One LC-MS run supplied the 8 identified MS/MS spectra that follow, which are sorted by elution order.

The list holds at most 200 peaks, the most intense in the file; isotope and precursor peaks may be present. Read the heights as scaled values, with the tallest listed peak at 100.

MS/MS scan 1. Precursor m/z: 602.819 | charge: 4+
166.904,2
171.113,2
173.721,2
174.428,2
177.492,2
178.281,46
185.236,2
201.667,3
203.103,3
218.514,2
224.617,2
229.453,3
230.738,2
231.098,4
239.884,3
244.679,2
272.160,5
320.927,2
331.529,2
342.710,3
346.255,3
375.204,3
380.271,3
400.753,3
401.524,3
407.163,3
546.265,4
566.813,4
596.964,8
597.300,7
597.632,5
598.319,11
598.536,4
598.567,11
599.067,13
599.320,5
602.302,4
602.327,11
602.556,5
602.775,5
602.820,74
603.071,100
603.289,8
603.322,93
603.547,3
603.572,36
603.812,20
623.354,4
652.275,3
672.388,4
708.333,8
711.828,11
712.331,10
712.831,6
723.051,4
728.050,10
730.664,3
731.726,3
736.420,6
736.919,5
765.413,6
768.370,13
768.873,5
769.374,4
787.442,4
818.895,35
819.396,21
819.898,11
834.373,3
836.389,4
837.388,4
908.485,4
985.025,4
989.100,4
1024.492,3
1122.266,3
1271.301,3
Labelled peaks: 598.319 -> precursor-H2O^4, 598.567 -> precursor-NH3^4, 602.820 -> precursor^4, 603.071 -> precursor^4 M+1, 603.322 -> precursor^4 M+2, 603.572 -> precursor^4 M+3, 672.388 -> y12^2, 708.333 -> b6, 723.051 -> y19^3, 736.420 -> y13^2, 736.919 -> y13^2 M+1, 765.413 -> y7, 836.389 -> b7, 837.388 -> b7 M+1, 908.485 -> y16^2
Putative IDs:
#1 [Acetyl]-AQHTIDQTQVIHTKPSALSYK, very likely

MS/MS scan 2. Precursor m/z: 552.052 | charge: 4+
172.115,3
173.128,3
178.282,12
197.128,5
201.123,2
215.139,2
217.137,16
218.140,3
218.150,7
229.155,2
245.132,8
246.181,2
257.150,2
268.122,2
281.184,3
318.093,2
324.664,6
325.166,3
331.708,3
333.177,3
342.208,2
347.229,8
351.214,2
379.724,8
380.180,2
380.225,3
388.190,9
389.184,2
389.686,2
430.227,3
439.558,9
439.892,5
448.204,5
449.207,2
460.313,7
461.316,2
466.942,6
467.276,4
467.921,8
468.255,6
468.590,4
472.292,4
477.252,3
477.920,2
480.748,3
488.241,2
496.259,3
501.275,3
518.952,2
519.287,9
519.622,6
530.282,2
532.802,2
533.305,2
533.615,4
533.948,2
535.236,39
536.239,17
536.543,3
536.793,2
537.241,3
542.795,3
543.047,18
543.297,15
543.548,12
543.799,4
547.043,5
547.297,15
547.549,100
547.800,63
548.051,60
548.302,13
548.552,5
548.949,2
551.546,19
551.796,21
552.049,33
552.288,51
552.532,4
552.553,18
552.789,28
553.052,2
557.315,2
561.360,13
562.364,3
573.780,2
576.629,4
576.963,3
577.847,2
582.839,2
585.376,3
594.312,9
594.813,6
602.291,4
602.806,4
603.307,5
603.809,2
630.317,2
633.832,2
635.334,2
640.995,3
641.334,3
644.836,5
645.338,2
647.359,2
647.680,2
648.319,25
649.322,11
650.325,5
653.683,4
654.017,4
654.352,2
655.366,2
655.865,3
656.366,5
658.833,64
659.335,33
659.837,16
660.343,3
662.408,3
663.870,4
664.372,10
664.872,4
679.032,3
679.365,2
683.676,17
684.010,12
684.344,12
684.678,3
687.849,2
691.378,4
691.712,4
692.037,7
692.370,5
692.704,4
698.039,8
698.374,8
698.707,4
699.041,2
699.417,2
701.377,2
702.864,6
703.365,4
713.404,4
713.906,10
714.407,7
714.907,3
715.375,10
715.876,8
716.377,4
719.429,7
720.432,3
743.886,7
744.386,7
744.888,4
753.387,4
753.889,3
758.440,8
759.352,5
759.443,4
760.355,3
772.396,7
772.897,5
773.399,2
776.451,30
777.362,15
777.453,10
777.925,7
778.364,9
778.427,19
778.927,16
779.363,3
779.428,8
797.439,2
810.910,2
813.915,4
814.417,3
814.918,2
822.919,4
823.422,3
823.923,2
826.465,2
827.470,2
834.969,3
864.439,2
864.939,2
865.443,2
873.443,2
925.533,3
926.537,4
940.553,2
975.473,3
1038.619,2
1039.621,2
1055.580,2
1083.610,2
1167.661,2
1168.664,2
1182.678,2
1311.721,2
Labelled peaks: 173.128 -> int. LS-CO, 197.128 -> int. TI-H2O, 201.123 -> int. LS, 215.139 -> int. TI, 229.155 -> y2-NH3, 246.181 -> y2, 281.184 -> y5^2, 331.708 -> y6^2, 347.229 -> y3, 351.214 -> y7-H2O^2, 379.724 -> y8-H2O^2, 380.225 -> y8-H2O^2 M+1, 439.558 -> b12^3, 439.892 -> b12^3 M+1, 460.313 -> y4, 461.316 -> y4 M+1, 477.252 -> b13^3, 480.748 -> b9^2, 496.259 -> b14^3, 501.275 -> y10-NH3^2, 530.282 -> b10^2, 547.549 -> precursor-H2O^4, 547.800 -> precursor-NH3^4, 548.051 -> precursor-NH3^4 M+1, 548.302 -> precursor-NH3^4 M+2, 548.552 -> precursor-NH3^4 M+3, 548.949 -> b16^3, 552.049 -> precursor^4, 561.360 -> y5, 562.364 -> y5 M+1, 594.312 -> b11^2, 594.813 -> b11^2 M+1, 658.833 -> b12^2, 659.335 -> b12^2 M+1, 659.837 -> b12^2 M+2, 660.343 -> b12^2 M+3, 662.408 -> y6, 679.032 -> y19^3, 679.365 -> y19^3 M+1, 698.039 -> y20^3, 698.374 -> y20^3 M+1, 698.707 -> y20^3 M+2, 699.041 -> y20^3 M+3, 715.375 -> b13^2, 715.876 -> b13^2 M+1, 716.377 -> b13^2 M+2, 719.429 -> y7, 720.432 -> y7 M+1, 743.886 -> b14^2, 744.386 -> b14^2 M+1, 744.888 -> b14^2 M+2, 758.440 -> y8-H2O, 759.443 -> y8-H2O M+1, 772.396 -> b15^2, 772.897 -> b15^2 M+1, 773.399 -> b15^2 M+2, 776.451 -> y8, 777.453 -> y8 M+1, 813.915 -> b16-H2O^2, 814.417 -> b16-H2O^2 M+1, 814.918 -> b16-H2O^2 M+2, 822.919 -> b16^2, 823.422 -> b16^2 M+1, 823.923 -> b16^2 M+2, 864.439 -> b17-H2O^2, 864.939 -> b17-H2O^2 M+1, 865.443 -> b17-H2O^2 M+2, 873.443 -> b17^2
Putative IDs:
#1 LGLSHDISHVQEIGGTTITVK, near certain

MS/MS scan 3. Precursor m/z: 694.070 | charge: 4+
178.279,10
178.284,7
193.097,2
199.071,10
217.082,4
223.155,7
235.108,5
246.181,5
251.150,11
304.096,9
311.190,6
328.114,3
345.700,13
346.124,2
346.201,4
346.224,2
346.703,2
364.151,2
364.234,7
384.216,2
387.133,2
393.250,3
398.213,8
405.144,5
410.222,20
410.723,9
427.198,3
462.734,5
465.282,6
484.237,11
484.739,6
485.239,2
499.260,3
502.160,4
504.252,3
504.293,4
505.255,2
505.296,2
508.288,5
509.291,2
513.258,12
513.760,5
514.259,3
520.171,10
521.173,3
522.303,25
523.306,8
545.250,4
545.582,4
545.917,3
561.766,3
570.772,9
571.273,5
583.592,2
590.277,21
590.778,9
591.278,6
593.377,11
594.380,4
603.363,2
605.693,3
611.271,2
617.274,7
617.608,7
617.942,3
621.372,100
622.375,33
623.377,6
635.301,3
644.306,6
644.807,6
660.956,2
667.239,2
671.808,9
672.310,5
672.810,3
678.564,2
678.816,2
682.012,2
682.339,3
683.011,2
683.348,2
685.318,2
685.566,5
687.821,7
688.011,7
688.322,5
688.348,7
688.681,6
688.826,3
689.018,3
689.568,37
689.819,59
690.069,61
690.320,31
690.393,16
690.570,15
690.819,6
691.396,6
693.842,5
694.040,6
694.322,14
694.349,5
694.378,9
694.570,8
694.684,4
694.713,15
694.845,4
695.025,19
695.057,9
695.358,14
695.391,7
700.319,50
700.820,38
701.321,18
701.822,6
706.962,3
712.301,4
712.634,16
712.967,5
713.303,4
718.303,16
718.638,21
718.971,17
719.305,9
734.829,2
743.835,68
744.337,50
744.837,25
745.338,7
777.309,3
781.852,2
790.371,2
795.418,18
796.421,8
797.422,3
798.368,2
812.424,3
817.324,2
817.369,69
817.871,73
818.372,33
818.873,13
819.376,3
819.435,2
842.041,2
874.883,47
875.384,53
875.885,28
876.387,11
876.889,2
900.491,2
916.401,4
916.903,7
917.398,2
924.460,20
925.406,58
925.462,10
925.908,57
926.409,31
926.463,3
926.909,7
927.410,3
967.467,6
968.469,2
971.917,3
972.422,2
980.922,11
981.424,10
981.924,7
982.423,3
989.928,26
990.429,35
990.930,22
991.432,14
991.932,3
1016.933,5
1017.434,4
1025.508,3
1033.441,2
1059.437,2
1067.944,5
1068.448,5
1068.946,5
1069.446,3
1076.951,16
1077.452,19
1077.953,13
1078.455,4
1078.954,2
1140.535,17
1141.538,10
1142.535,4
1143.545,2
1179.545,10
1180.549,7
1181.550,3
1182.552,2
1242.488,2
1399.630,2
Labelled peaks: 199.071 -> int. TD-H2O, 217.082 -> int. TD, 223.155 -> a2, 235.108 -> int. FS, 246.181 -> y2, 251.150 -> b2, 304.096 -> int. C[+71.0371]E, 311.190 -> b6^2, 328.114 -> int. ETD-H2O, 346.124 -> int. ETD, 346.224 -> b3-H2O, 364.151 -> int. TDF, 364.234 -> b3, 387.133 -> int. PDC[+71.0371], 393.250 -> y3, 398.213 -> b7^2, 405.144 -> int. C[+71.0371]ET, 462.734 -> b8^2, 465.282 -> b4, 484.237 -> y7^2, 484.739 -> y7^2 M+1, 485.239 -> y7^2 M+2, 504.252 -> b9-H2O^2, 504.293 -> b5-H2O, 505.296 -> b5-H2O M+1, 513.258 -> b9^2, 513.760 -> b9^2 M+1, 514.259 -> b9^2 M+2, 520.171 -> int. C[+71.0371]ETD, 521.173 -> int. C[+71.0371]ETD M+1, 522.303 -> b5, 523.306 -> b5 M+1, 545.250 -> y13^3, 545.582 -> y13^3 M+1, 545.917 -> y13^3 M+2, 561.766 -> b10-H2O^2, 570.772 -> b10^2, 571.273 -> b10^2 M+1, 583.592 -> y14^3, 590.277 -> y9^2, 590.778 -> y9^2 M+1, 591.278 -> y9^2 M+2, 593.377 -> a6, 594.380 -> a6 M+1, 603.363 -> b6-H2O, 617.274 -> y15^3, 617.608 -> y15^3 M+1, 617.942 -> y15^3 M+2, 621.372 -> b6, 622.375 -> b6 M+1, 623.377 -> b6 M+2, 635.301 -> b11-H2O^2, 644.306 -> b11^2, 644.807 -> b11^2 M+1, 671.808 -> y10^2, 672.310 -> y10^2 M+1, 672.810 -> y10^2 M+2, 678.816 -> b12-H2O^2, 687.821 -> b12^2, 688.322 -> b12^2 M+1, 688.826 -> b12^2 M+2, 689.568 -> precursor-H2O^4, 689.819 -> precursor-NH3^4, 690.069 -> precursor-NH3^4 M+1, 690.320 -> precursor-NH3^4 M+2, 690.570 -> precursor-NH3^4 M+3, 700.319 -> y11^2, 700.820 -> y11^2 M+1, 701.321 -> y11^2 M+2, 701.822 -> y11^2 M+3, 718.303 -> y17^3, 718.638 -> y17^3 M+1, 718.971 -> y17^3 M+2, 719.305 -> y17^3 M+3, 734.829 -> y12-H2O^2, 743.835 -> y12^2, 744.337 -> y12^2 M+1, 744.837 -> y12^2 M+2, 745.338 -> y12^2 M+3, 795.418 -> b7, 796.421 -> b7 M+1, 797.422 -> b7 M+2, 817.369 -> y13^2, 817.871 -> y13^2 M+1, 818.372 -> y13^2 M+2, 818.873 -> y13^2 M+3, 874.883 -> y14^2, 875.384 -> y14^2 M+1, 875.885 -> y14^2 M+2, 876.387 -> y14^2 M+3, 916.401 -> y15-H2O^2, 916.903 -> y15-H2O^2 M+1, 917.398 -> y15-H2O^2 M+2, 924.460 -> b8, 925.406 -> y15^2, 925.462 -> b8 M+1, 925.908 -> y15^2 M+1, 926.409 -> y15^2 M+2, 926.463 -> b8 M+2, 926.909 -> y15^2 M+3, 967.467 -> y7, 968.469 -> y7 M+1, 980.922 -> y16-H2O^2, 981.424 -> y16-H2O^2 M+1, 981.924 -> y16-H2O^2 M+2, 982.423 -> y16-H2O^2 M+3, 989.928 -> y16^2, 990.429 -> y16^2 M+1, 990.930 -> y16^2 M+2, 991.432 -> y16^2 M+3, 1025.508 -> b9, 1067.944 -> y17-H2O^2, 1068.448 -> y17-H2O^2 M+1, 1068.946 -> y17-H2O^2 M+2, 1069.446 -> y17-H2O^2 M+3, 1076.951 -> y17^2, 1077.452 -> y17^2 M+1, 1077.953 -> y17^2 M+2, 1078.455 -> y17^2 M+3, 1140.535 -> b10, 1141.538 -> b10 M+1, 1142.535 -> b10 M+2, 1143.545 -> b10 M+3, 1179.545 -> y9, 1180.549 -> y9 M+1, 1181.550 -> y9 M+2, 1182.552 -> y9 M+3, 1399.630 -> y11
Putative IDs:
#1 HIITGVC[+71.0371]ETDFSGYPDC[+71.0371]RDEFVK, very likely

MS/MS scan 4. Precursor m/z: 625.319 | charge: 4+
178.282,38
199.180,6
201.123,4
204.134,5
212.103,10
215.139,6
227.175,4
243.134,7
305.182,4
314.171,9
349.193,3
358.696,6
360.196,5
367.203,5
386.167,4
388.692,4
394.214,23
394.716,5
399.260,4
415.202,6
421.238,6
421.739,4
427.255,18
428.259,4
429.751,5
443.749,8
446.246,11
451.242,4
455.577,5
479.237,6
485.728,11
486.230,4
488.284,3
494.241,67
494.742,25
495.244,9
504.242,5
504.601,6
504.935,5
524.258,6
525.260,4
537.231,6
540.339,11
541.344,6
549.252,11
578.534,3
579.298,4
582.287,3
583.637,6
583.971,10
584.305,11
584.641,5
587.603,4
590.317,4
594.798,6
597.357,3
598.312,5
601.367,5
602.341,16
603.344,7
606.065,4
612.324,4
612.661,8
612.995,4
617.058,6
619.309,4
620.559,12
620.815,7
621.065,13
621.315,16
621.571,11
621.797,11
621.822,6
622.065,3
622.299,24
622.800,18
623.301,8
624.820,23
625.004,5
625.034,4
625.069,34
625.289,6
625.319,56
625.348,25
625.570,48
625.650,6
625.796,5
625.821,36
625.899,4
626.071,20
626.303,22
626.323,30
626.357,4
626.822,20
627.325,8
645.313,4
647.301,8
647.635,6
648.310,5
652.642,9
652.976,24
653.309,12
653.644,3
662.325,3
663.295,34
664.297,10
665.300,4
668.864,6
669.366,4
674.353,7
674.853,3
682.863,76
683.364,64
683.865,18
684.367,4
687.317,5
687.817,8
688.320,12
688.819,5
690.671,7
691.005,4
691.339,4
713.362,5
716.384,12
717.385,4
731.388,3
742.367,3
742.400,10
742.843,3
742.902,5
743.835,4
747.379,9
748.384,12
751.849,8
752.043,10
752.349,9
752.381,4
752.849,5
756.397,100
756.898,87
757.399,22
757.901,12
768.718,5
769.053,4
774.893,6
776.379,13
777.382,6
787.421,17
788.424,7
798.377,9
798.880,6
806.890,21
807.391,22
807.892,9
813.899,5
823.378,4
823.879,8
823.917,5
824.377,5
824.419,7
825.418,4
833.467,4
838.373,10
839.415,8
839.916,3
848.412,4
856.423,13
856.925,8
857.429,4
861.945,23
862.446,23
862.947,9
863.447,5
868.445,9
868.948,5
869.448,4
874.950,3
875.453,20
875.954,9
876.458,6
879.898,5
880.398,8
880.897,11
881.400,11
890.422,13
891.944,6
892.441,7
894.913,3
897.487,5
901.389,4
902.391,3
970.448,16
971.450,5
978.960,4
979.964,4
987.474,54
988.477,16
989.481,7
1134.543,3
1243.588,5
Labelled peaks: 204.134 -> y2, 212.103 -> int. PN, 305.182 -> y3, 358.696 -> b7^2, 388.692 -> y7^2, 394.214 -> b8^2, 394.716 -> b8^2 M+1, 443.749 -> b9^2, 455.577 -> b14^3, 485.728 -> y9-NH3^2, 486.230 -> y9-NH3^2 M+1, 494.241 -> y9^2, 494.742 -> y9^2 M+1, 495.244 -> y9^2 M+2, 504.601 -> b15^3, 504.935 -> b15^3 M+1, 549.252 -> y5, 602.341 -> b6, 603.344 -> b6 M+1, 612.661 -> b18^3, 612.995 -> b18^3 M+1, 620.815 -> precursor-H2O^4, 621.065 -> precursor-NH3^4, 621.315 -> precursor-NH3^4 M+1, 621.571 -> precursor-NH3^4 M+2, 621.822 -> precursor-NH3^4 M+3, 625.319 -> precursor^4, 625.570 -> precursor^4 M+1, 625.821 -> precursor^4 M+2, 626.071 -> precursor^4 M+3, 663.295 -> y6, 664.297 -> y6 M+1, 665.300 -> y6 M+2, 674.353 -> b14-NH3^2, 674.853 -> b14-NH3^2 M+1, 682.863 -> b14^2, 683.364 -> b14^2 M+1, 683.865 -> b14^2 M+2, 684.367 -> b14^2 M+3, 716.384 -> b7, 717.385 -> b7 M+1, 756.397 -> b15^2, 756.898 -> b15^2 M+1, 757.399 -> b15^2 M+2, 757.901 -> b15^2 M+3, 776.379 -> y7, 777.382 -> y7 M+1, 787.421 -> b8, 788.424 -> b8 M+1, 798.377 -> y15-NH3^2, 798.880 -> y15-NH3^2 M+1, 806.890 -> y15^2, 807.391 -> y15^2 M+1, 807.892 -> y15^2 M+2, 856.423 -> y16^2, 856.925 -> y16^2 M+1, 857.429 -> y16^2 M+2, 861.945 -> b17^2, 862.446 -> b17^2 M+1, 862.947 -> b17^2 M+2, 863.447 -> b17^2 M+3, 890.422 -> y8, 891.944 -> y17^2, 892.441 -> y17^2 M+1, 970.448 -> y9-NH3, 971.450 -> y9-NH3 M+1, 987.474 -> y9, 988.477 -> y9 M+1, 989.481 -> y9 M+2, 1134.543 -> y10
Putative IDs:
#1 RIGFGANAVGGHNLFPNLNDETGK, near certain

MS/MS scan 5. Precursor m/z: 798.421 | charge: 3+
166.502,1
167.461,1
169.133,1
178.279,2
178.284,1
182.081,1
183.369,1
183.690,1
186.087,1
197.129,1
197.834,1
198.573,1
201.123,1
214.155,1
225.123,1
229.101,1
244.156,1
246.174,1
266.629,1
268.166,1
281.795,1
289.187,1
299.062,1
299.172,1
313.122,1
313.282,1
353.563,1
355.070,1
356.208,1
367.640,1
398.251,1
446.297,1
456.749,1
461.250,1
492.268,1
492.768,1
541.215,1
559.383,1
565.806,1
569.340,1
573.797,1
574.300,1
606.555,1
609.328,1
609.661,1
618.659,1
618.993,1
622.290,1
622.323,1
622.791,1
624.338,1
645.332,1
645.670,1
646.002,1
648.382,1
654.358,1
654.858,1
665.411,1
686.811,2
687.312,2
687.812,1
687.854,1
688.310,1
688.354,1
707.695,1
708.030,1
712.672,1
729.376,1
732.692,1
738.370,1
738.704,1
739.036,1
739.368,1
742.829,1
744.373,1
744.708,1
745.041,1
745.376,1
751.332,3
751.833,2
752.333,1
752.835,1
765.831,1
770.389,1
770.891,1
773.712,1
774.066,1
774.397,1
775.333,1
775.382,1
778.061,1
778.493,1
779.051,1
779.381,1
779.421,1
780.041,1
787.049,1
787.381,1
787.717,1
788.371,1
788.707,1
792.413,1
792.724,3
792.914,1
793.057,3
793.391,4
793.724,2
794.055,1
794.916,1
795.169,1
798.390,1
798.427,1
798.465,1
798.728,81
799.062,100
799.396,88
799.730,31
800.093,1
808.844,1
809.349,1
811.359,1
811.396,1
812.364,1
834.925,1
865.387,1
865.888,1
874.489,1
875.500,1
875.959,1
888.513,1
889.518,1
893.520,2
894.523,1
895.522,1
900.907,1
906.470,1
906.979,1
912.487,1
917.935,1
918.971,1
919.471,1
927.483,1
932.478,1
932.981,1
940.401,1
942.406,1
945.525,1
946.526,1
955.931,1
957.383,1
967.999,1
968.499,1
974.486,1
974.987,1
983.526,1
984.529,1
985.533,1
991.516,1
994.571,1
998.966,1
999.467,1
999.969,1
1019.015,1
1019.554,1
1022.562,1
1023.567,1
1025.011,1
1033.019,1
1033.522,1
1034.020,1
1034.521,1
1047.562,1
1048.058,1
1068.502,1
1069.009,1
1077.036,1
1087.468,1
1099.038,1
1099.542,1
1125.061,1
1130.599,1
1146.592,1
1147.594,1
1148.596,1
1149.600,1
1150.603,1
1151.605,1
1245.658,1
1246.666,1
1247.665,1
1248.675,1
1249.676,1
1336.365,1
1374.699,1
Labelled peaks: 446.297 -> y4, 456.749 -> b9^2, 492.268 -> b10^2, 559.383 -> y5, 569.340 -> b5, 573.797 -> b11^2, 574.300 -> b11^2 M+1, 624.338 -> y11^2, 687.854 -> b13^2, 688.354 -> b13^2 M+1, 744.373 -> b14-H2O^2, 792.413 -> precursor-H2O^3, 888.513 -> y8, 889.518 -> y8 M+1, 912.487 -> b9, 917.935 -> b17^2, 974.486 -> b18^2, 974.987 -> b18^2 M+1, 983.526 -> b10, 984.529 -> b10 M+1, 985.533 -> b10 M+2, 1019.554 -> y9, 1146.592 -> b11, 1147.594 -> b11 M+1, 1148.596 -> y10, 1149.600 -> y10 M+1, 1150.603 -> y10 M+2, 1151.605 -> y10 M+3, 1245.658 -> b12, 1246.666 -> b12 M+1, 1247.665 -> y11, 1248.675 -> y11 M+1, 1249.676 -> y11 M+2, 1374.699 -> b13
Putative IDs:
#1 RIEAVTGQGAYVEMNSQISVLK, very likely

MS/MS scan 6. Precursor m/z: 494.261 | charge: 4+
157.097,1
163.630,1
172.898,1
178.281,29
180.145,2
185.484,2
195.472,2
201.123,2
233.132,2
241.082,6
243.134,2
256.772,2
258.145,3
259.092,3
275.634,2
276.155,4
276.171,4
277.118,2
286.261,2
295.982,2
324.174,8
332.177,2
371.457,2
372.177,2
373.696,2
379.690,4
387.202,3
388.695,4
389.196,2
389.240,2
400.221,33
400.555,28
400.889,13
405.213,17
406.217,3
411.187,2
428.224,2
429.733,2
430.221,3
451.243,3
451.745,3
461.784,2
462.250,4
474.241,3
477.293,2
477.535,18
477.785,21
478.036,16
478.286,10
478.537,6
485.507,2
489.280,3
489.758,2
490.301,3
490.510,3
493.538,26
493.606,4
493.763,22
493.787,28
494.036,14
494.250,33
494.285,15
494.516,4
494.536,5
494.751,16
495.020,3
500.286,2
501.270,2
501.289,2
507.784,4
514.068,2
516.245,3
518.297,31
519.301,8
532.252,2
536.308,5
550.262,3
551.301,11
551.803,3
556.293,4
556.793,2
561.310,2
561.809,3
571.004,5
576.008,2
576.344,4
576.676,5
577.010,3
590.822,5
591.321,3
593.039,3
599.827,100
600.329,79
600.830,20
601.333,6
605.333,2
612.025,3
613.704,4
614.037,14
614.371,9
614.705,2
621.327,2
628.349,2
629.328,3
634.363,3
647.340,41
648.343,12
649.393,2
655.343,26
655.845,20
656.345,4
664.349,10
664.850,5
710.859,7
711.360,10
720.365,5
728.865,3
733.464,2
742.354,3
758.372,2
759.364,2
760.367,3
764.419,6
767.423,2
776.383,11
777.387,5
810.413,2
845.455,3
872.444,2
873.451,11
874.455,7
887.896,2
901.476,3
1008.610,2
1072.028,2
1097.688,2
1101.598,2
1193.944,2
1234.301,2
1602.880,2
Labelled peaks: 201.123 -> int. SL, 241.082 -> int. EE-H2O, 243.134 -> int. EL, 258.145 -> y2-H2O, 259.092 -> int. EE, 276.155 -> y2, 276.171 -> b2, 277.118 -> int. FE, 324.174 -> b5^2, 372.177 -> int. ELE, 379.690 -> b6-H2O^2, 387.202 -> b3-H2O, 388.695 -> b6^2, 389.196 -> b6^2 M+1, 389.240 -> y3, 400.221 -> y10^3, 400.555 -> y10^3 M+1, 400.889 -> y10^3 M+2, 405.213 -> b3, 406.217 -> b3 M+1, 451.243 -> y7^2, 489.758 -> precursor-H2O^4, 490.301 -> a4, 500.286 -> b4-H2O, 501.270 -> b4-NH3, 507.784 -> y8^2, 518.297 -> b4, 519.301 -> b4 M+1, 536.308 -> y4, 550.262 -> int. PSLHD, 551.301 -> y9^2, 551.803 -> y9^2 M+1, 590.822 -> y10-H2O^2, 591.321 -> y10-H2O^2 M+1, 599.827 -> y10^2, 600.329 -> y10^2 M+1, 600.830 -> y10^2 M+2, 601.333 -> y10^2 M+3, 629.328 -> b5-H2O, 647.340 -> b5, 648.343 -> b5 M+1, 649.393 -> y5, 655.343 -> y11-H2O^2, 655.845 -> y11-H2O^2 M+1, 656.345 -> y11-H2O^2 M+2, 664.349 -> y11^2, 664.850 -> y11^2 M+1, 710.859 -> b12-H2O^2, 711.360 -> b12-H2O^2 M+1, 728.865 -> y12^2, 758.372 -> b6-H2O, 764.419 -> y6, 776.383 -> b6, 777.387 -> b6 M+1, 901.476 -> y7, 1101.598 -> y9
Putative IDs:
#1 KFELEEPSLHDIFIEK, near certain

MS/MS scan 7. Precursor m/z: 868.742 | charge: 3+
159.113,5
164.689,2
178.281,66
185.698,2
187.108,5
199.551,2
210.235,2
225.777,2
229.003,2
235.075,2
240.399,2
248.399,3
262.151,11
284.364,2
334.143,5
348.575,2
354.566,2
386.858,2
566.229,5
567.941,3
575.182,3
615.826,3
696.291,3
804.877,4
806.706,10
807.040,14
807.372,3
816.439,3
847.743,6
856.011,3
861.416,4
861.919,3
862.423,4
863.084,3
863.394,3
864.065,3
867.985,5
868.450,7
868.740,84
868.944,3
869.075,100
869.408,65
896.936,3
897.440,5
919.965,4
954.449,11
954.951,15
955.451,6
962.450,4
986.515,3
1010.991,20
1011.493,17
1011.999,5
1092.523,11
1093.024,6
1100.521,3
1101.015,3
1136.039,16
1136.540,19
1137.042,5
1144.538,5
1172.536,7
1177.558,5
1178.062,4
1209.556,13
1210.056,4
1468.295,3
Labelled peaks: 159.113 -> a2, 187.108 -> b2, 262.151 -> y2, 334.143 -> b3, 566.229 -> b5-H2O, 804.877 -> y13^2, 806.706 -> y20^3, 807.040 -> y20^3 M+1, 807.372 -> y20^3 M+2, 861.416 -> y14^2, 861.919 -> y14^2 M+1, 862.423 -> y14^2 M+2, 868.740 -> precursor^3, 869.075 -> precursor^3 M+1, 869.408 -> precursor^3 M+2, 896.936 -> y15^2, 897.440 -> y15^2 M+1, 954.449 -> y16^2, 954.951 -> y16^2 M+1, 955.451 -> y16^2 M+2, 1010.991 -> y17^2, 1011.493 -> y17^2 M+1, 1011.999 -> y17^2 M+2, 1092.523 -> y18^2, 1093.024 -> y18^2 M+1, 1136.039 -> y19^2, 1136.540 -> y19^2 M+1, 1137.042 -> y19^2 M+2, 1177.558 -> y20-CH4SO^2, 1178.062 -> y20-CH4SO^2 M+1, 1209.556 -> y20^2, 1210.056 -> y20^2 M+1
Putative IDs:
#1 SVM[Oxidation]SYIDAINLAMKEEMERDSR, very likely

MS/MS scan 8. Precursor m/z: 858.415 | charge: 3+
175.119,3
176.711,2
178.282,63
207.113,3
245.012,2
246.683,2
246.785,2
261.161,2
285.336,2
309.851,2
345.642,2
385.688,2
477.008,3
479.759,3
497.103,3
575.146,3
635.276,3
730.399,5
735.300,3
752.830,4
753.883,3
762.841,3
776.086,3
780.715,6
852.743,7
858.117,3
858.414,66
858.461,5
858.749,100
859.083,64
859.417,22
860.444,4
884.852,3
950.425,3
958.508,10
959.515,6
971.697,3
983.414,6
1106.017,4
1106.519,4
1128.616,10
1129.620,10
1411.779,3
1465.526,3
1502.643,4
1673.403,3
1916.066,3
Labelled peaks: 175.119 -> y1, 207.113 -> a2, 479.759 -> y8^2, 730.399 -> y6, 852.743 -> precursor-NH3^3, 858.414 -> precursor^3, 858.749 -> precursor^3 M+1, 859.083 -> precursor^3 M+2, 859.417 -> precursor^3 M+3, 860.444 -> y15-H2O^2, 958.508 -> y8, 959.515 -> y8 M+1, 983.414 -> b8, 1106.017 -> y19^2, 1106.519 -> y19^2 M+1, 1128.616 -> y10, 1129.620 -> y10 M+1, 1502.643 -> b13
Putative IDs:
#1 SFKDENDFFESVGIVESALFHR, very likely

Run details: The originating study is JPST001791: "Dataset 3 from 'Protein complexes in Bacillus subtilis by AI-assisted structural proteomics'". Species sampled: Bacillus subtilis subsp. subtilis str. 168. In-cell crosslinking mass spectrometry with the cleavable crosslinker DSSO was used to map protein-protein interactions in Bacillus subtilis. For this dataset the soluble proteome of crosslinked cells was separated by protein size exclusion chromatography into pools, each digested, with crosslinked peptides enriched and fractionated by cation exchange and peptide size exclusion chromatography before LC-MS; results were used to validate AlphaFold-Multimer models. The sample: strain: 168; material: cells, soluble proteome; treatment: in-cell crosslinking with DSSO; extract: crosslinked peptides enriched by cation exchange and size exclusion chromatography. Cleaved with trypsin. For these measurements the instrument was Orbitrap Fusion Lumos.